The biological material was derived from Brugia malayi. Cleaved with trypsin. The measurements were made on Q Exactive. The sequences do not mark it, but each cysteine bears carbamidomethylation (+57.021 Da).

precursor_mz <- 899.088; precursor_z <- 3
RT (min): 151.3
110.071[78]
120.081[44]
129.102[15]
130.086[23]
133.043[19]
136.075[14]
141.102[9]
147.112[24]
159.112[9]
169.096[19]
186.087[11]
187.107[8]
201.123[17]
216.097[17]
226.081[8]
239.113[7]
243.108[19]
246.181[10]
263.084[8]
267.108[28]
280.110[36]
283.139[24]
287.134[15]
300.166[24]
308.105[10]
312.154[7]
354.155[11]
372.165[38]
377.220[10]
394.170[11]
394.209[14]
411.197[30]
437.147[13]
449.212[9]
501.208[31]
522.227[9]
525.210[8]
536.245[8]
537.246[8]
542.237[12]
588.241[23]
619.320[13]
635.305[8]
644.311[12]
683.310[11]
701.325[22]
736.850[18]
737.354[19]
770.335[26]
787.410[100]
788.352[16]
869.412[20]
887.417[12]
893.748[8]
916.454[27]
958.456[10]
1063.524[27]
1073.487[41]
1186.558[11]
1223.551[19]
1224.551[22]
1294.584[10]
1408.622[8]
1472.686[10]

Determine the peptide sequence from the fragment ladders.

Charge 3+ and m/z 899.088 put the neutral mass of the precursor at 2694.242 Da.

Reading from the C-terminal end, the y series starts at water plus a proton (19.018):
y1 147.112: +128.094 = K
y2 246.181: +99.069 = V
y3 377.220: +131.039 = M
y5 619.320: +242.100 = a gap that could be N + Q
y7 787.410: +168.090 = a gap that could be A + P
y8 916.454: +129.044 = E
y9 1063.524: +147.070 = F
y10 1223.551: +160.027 = C(+57.02)
y11 1294.584: +71.033 = A
y12 1408.622: +114.038 = N
Final y -> MH+: 1286.63 = a gap of unknown composition

Reading from the N-terminal end, the b series starts at a proton (1.007):
b? 372.165: +371.158 = a gap of unknown composition
b? 501.208: +129.043 = E
b? 588.241: +87.033 = S
b? 701.325: +113.084 = L/I
b? 788.352: +87.027 = S
b? 887.417: +99.065 = V
b? 958.456: +71.039 = A
b? 1073.487: +115.031 = D
b? 1186.558: +113.071 = L/I
b? 1472.686: +286.128 = a gap of unknown composition

b 1186.558 plus y 1408.622 differs from the neutral mass plus two protons by 101.08 = T

What the steps support is {371.158}ESLSVADLTNACFE{168.090}{242.100}MVK; they leave the rest open. Leu and Ile weigh the same, so both are written L.

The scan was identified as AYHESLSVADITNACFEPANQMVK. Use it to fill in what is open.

371.158: AYH, 371.159 by calculation
168.090: PA, 168.090 by calculation
242.100: NQ, 242.102 by calculation
Whole peptide: calculated 2694.242 Da, measured 2694.242.

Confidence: secure
Fragment assignments: {"110.071": "immonium H", "120.081": "immonium F", "129.102": "y1-H2O", "130.086": "y1-NH3", "133.043": "immonium C(cam)", "136.075": "immonium Y", "141.102": "internal-PA-CO", "147.112": "y1", "159.112": "internal-SV-CO", "169.096": "internal-PA", "186.087": "internal-NA", "187.107": "internal-SV", "201.123": "internal-SL", "216.097": "internal-TN", "239.113": "internal-HE-CO", "243.108": "internal-NQ", "246.181": "y2", "267.108": "internal-HE", "280.110": "internal-CF-CO", "283.139": "internal-PAN", "287.134": "internal-TNA", "308.105": "internal-CF", "354.155": "b3-H2O", "372.165": "b3", "377.220": "y3", "394.209": "y7(2+)", "411.197": "internal-PANQ", "437.147": "internal-CFE", "501.208": "b4", "537.246": "b10(2+)", "542.237": "internal-PANQM", "588.241": "b5", "619.320": "y5", "635.305": "b12-H2O(2+)", "644.311": "b12(2+)", "683.310": "b6-H2O", "701.325": "b6", "736.850": "b14(2+)", "737.354": "b14(2+) isotope", "770.335": "b7-H2O", "787.410": "y7", "788.352": "b7", "887.417": "b8", "916.454": "y8", "958.456": "b9", "1063.524": "y9", "1073.487": "b10", "1186.558": "b11", "1223.551": "y10", "1224.551": "y10 isotope", "1294.584": "y11", "1408.622": "y12", "1472.686": "b14"}